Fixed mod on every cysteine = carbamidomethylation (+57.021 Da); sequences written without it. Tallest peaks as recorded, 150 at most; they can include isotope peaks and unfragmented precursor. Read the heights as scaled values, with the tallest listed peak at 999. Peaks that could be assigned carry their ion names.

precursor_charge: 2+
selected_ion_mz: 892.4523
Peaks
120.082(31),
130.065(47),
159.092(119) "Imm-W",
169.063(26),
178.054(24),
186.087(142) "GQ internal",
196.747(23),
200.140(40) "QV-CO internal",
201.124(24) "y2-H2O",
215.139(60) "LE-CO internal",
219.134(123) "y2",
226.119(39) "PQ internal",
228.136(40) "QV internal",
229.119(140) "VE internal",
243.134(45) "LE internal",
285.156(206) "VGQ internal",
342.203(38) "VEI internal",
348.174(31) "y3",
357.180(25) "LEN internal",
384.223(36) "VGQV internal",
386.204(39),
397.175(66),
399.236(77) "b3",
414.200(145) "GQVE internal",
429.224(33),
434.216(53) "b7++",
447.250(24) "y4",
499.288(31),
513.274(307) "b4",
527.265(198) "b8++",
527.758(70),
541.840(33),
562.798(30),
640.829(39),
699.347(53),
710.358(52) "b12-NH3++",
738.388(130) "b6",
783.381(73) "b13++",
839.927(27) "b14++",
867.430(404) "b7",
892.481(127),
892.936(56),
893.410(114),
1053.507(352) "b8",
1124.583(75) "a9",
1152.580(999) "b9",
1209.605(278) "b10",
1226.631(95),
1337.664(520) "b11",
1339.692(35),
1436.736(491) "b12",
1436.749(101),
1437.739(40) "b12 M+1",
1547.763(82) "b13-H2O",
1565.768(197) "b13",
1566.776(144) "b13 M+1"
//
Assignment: RLENPQEWVGQVEIS
Chance of being right: 99%
Not ruled out: none found
Mods: none
Explained intensity: 84%
Backbone bonds with an ion: 11 of 14
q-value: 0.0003
Source protein: OTU domain-containing protein 4 (OTUD4, Q01804)
Location: 93-107
Taxon: Homo sapiens
Peptide ends: one end was not made by the enzyme

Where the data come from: Organism: Homo sapiens. Digestion protease: trypsin. Acquisition instrument: LTQ Orbitrap Elite. These are deconvoluted peaks, so an ion of higher charge, the precursor included, can appear at its 1+ m/z.